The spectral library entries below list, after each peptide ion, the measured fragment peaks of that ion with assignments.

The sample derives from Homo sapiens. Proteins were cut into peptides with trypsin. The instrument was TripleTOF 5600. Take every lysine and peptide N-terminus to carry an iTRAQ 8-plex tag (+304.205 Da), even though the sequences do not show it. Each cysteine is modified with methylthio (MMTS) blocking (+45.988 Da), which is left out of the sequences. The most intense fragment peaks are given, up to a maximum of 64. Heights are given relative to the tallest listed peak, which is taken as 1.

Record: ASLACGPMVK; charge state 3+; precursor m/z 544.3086
  Mz 129.100 Int 0.131
  Mz 130.093 Int 0.102
  Mz 136.078 Int 0.233
  Mz 139.088 Int 0.087
  Mz 141.094 Int 0.189
  Mz 143.103 Int 0.233
  Mz 145.104 Int 0.146
  Mz 147.111 Int 0.262
  Mz 149.119 Int 0.102
  Mz 153.103 Int 0.193
  Mz 155.080 Int 0.089
  Mz 159.104 Int 0.102
  Mz 163.105 Int 0.073
  Mz 201.105 Int 0.135
  Mz 201.182 Int 0.515
  Mz 203.183 Int 0.191
  Mz 205.191 Int 0.146
  Mz 213.108 Int 0.088
  Mz 215.127 Int 0.073
  Mz 219.194 Int 0.248
  Mz 221.194 Int 0.102
  Mz 255.087 Int 0.087
  Mz 305.210 Int 0.176 [whole tag]
  Mz 374.236 Int 0.058
  Mz 376.247 Int 0.262 [b1]
  Mz 389.753 Int 0.073
  Mz 392.245 Int 0.069
  Mz 404.279 Int 0.306
  Mz 418.298 Int 0.189
  Mz 431.297 Int 0.073
  Mz 433.264 Int 0.148
  Mz 445.266 Int 0.161 [b2-H2O]
  Mz 451.317 Int 1.000 [y1]
  Mz 463.281 Int 0.262 [b2]
  Mz 464.274 Int 0.081
  Mz 517.350 Int 0.117
  Mz 538.356 Int 0.073
  Mz 547.344 Int 0.074
  Mz 548.375 Int 0.160 [a3]
  Mz 550.382 Int 0.413 [y2]
  Mz 563.352 Int 0.058
  Mz 564.396 Int 0.175
  Mz 576.367 Int 0.252 [b3]
  Mz 647.405 Int 0.175 [b4]
  Mz 681.417 Int 0.058 [y3]
  Mz 682.411 Int 0.102
  Mz 731.464 Int 0.175
  Mz 732.400 Int 0.044
  Mz 770.390 Int 0.102
  Mz 778.482 Int 0.073 [y4]
  Mz 783.512 Int 0.073
  Mz 796.410 Int 0.073 [b5]
  Mz 838.417 Int 0.073
  Mz 853.415 Int 0.307 [b6]
  Mz 865.406 Int 0.044
  Mz 866.428 Int 0.056
  Mz 879.553 Int 0.029
  Mz 880.432 Int 0.029
  Mz 902.463 Int 0.044
  Mz 920.462 Int 0.029
  Mz 923.573 Int 0.029
  Mz 939.598 Int 0.029
  Mz 941.616 Int 0.029
  Mz 1082.513 Int 0.044
P(correct): 90%

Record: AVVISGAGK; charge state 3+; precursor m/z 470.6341
  Mz 129.068 Int 0.060
  Mz 129.104 Int 0.097
  Mz 136.074 Int 0.068
  Mz 139.087 Int 0.075
  Mz 141.096 Int 0.156
  Mz 143.102 Int 0.334
  Mz 145.061 Int 0.119
  Mz 145.107 Int 0.252
  Mz 147.109 Int 0.180
  Mz 149.116 Int 0.097
  Mz 153.066 Int 0.067
  Mz 153.111 Int 0.060
  Mz 157.097 Int 0.068
  Mz 158.082 Int 0.195
  Mz 159.077 Int 0.067
  Mz 159.108 Int 0.097
  Mz 160.091 Int 0.097
  Mz 161.109 Int 0.120
  Mz 162.095 Int 0.082
  Mz 163.106 Int 0.112
  Mz 175.120 Int 0.134
  Mz 181.060 Int 0.059
  Mz 183.114 Int 0.060
  Mz 201.123 Int 0.074
  Mz 201.183 Int 0.593
  Mz 203.184 Int 0.179
  Mz 205.192 Int 0.166
  Mz 215.131 Int 0.060
  Mz 219.193 Int 0.367
  Mz 221.197 Int 0.127
  Mz 240.136 Int 0.080
  Mz 255.113 Int 0.058
  Mz 273.118 Int 0.097 [int(SGAG)]
  Mz 304.226 Int 0.172
  Mz 305.213 Int 0.194 [whole tag]
  Mz 348.247 Int 0.068
  Mz 375.247 Int 0.105
  Mz 376.249 Int 1.000 [b1]
  Mz 403.356 Int 0.055
  Mz 404.276 Int 0.237
  Mz 420.240 Int 0.055
  Mz 434.254 Int 0.062
  Mz 440.281 Int 0.159
  Mz 447.323 Int 0.127 [a2]
  Mz 451.317 Int 0.595 [y1]
  Mz 461.298 Int 0.253
  Mz 474.330 Int 0.082
  Mz 475.317 Int 0.902 [b2]
  Mz 489.337 Int 0.094
  Mz 503.342 Int 0.067
  Mz 508.339 Int 0.489 [y2]
  Mz 522.354 Int 0.104
  Mz 532.373 Int 0.053
  Mz 548.287 Int 0.075
  Mz 555.362 Int 0.183
  Mz 560.369 Int 0.150
  Mz 566.337 Int 0.119
  Mz 574.385 Int 0.894 [b3]
  Mz 579.378 Int 0.097 [y3]
  Mz 636.397 Int 0.202 [y4]
  Mz 687.466 Int 0.075 [b4]
  Mz 688.464 Int 0.082
  Mz 723.436 Int 0.104
  Mz 731.422 Int 0.067
P(correct): 99%

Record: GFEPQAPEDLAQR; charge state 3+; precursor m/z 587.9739
  Mz 136.077 Int 0.067
  Mz 141.098 Int 0.106
  Mz 143.103 Int 0.154
  Mz 144.108 Int 0.058
  Mz 145.107 Int 0.144
  Mz 147.107 Int 0.134
  Mz 155.082 Int 0.067
  Mz 158.085 Int 0.136
  Mz 160.094 Int 0.163
  Mz 161.112 Int 0.077
  Mz 162.100 Int 0.106
  Mz 166.101 Int 0.058
  Mz 171.113 Int 0.086
  Mz 175.122 Int 0.183
  Mz 201.186 Int 0.246
  Mz 203.182 Int 0.096
  Mz 219.195 Int 0.125
  Mz 221.193 Int 0.096
  Mz 223.205 Int 0.067
  Mz 226.120 Int 0.134
  Mz 232.143 Int 0.154
  Mz 259.095 Int 0.058
  Mz 263.072 Int 0.086
  Mz 297.150 Int 0.065
  Mz 305.210 Int 0.137 [whole tag]
  Mz 320.088 Int 0.058
  Mz 340.160 Int 0.096
  Mz 361.210 Int 0.058
  Mz 362.232 Int 0.136 [b1]
  Mz 374.215 Int 0.087 [y3]
  Mz 376.250 Int 0.119
  Mz 381.230 Int 0.058
  Mz 404.276 Int 0.382
  Mz 418.297 Int 0.077
  Mz 451.310 Int 0.125
  Mz 452.325 Int 0.071
  Mz 472.227 Int 0.058
  Mz 475.315 Int 0.058
  Mz 481.309 Int 0.058 [a2]
  Mz 487.295 Int 0.148 [y4]
  Mz 489.245 Int 0.144
  Mz 489.336 Int 0.089
  Mz 505.244 Int 0.077
  Mz 508.335 Int 0.077
  Mz 509.299 Int 0.178 [b2]
  Mz 517.361 Int 0.214
  Mz 542.261 Int 0.080
  Mz 590.296 Int 0.173
  Mz 602.324 Int 0.106 [y5]
  Mz 618.354 Int 0.071
  Mz 638.341 Int 0.437 [b3]
  Mz 645.410 Int 0.058
  Mz 670.336 Int 0.067
  Mz 674.404 Int 0.058
  Mz 687.345 Int 1.000
  Mz 731.359 Int 0.064 [y6]
  Mz 739.418 Int 0.077
  Mz 743.421 Int 0.124
  Mz 760.428 Int 0.137
  Mz 761.415 Int 0.077
  Mz 810.438 Int 0.077
  Mz 828.417 Int 0.252 [y7]
  Mz 900.506 Int 0.067
  Mz 964.509 Int 0.270
P(correct): 99%